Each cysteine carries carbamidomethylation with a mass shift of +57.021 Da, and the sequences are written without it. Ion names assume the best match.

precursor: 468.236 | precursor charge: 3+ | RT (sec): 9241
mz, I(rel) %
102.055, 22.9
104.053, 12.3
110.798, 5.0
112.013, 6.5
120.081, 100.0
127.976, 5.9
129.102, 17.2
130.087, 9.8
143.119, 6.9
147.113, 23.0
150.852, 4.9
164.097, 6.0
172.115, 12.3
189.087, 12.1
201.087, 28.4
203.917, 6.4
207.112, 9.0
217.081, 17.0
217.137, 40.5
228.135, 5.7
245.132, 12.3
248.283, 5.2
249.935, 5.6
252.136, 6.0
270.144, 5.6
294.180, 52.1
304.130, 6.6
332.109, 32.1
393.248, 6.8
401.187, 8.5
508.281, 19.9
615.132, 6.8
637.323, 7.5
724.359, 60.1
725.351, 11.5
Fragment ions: y1 at 147.113; y2 at 294.180; y3 at 393.248; y4 at 508.281; y5 at 637.323; y6 at 724.359; b2 at 245.132; y1-H2O at 129.102; y1-NH3 at 130.087; b4-H2O at 401.187; a2 at 217.137; internal-SE-CO at 189.087; internal-SE at 217.081; internal-SED at 332.109; immonium E at 102.055; immonium M at 104.053; immonium F at 120.081
Call: MLSSFLSEDVFK, 99%
Modified residues: none
Chemical formula: C64H99N13O20S
Calculated monoisotopic mass: 1401.6850 Da
Matched intensity: 76%
Protein: Aminopeptidase N (ANPEP, P15144)
Taxon: Homo sapiens
Observed mass: 1401.686 Da

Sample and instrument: The sample material stems from Homo sapiens. Experimental condition: material: prostate tissue, FFPE radical prostatectomy; extract: whole cell protein extract, FASP digest; method: super-SILAC spike-in, SAX fractionation, Q Exactive. Digestion enzyme: trypsin. Fragmentation was carried out by HCD.